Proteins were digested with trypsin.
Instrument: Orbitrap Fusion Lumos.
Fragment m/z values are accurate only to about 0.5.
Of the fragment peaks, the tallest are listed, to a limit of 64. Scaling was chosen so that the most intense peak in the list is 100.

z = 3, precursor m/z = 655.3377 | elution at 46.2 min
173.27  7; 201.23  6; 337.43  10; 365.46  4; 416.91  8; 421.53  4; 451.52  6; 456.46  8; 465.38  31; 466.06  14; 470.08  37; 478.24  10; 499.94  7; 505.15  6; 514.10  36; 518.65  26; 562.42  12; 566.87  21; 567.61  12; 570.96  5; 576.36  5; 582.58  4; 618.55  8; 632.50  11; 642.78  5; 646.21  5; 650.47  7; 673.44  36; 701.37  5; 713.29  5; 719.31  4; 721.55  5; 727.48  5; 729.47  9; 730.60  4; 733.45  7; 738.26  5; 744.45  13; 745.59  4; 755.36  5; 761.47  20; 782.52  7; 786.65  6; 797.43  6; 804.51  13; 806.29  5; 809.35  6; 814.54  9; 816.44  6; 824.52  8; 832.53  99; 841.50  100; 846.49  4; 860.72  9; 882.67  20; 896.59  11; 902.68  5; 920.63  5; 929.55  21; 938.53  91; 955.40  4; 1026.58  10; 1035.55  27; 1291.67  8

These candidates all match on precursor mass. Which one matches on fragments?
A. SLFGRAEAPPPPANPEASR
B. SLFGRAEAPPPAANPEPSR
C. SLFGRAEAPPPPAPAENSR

SLFGRAEAPPPPAPAENSR, choice C.

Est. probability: 0.99
Marked peaks: 576.36 [y5], 673.44 [y6], 337.43 [y6 2+], 744.45 [y7], 841.50 [y8], 938.53 [y9], 470.08 [y9 2+], 1035.55 [y10], 518.65 [y10 2+], 566.87 [y11 2+], 882.67 [y17 2+], 201.23 [b2], 632.50 [b6], 761.47 [b7], 832.53 [b8], 416.91 [b8 2+], 929.55 [b9], 465.38 [b9 2+], 1026.58 [b10], 514.10 [b10 2+], 562.42 [b11 2+], 1291.67 [b13], 727.48 [y7-NH3], 824.52 [y8-NH3], 814.54 [b8-H2O], 456.46 [b9-H2O 2+], 721.55 [b15-H2O 2+], 173.27 [a2], 733.45 [a7], 804.51 [a8], 745.59 [y7 isotope]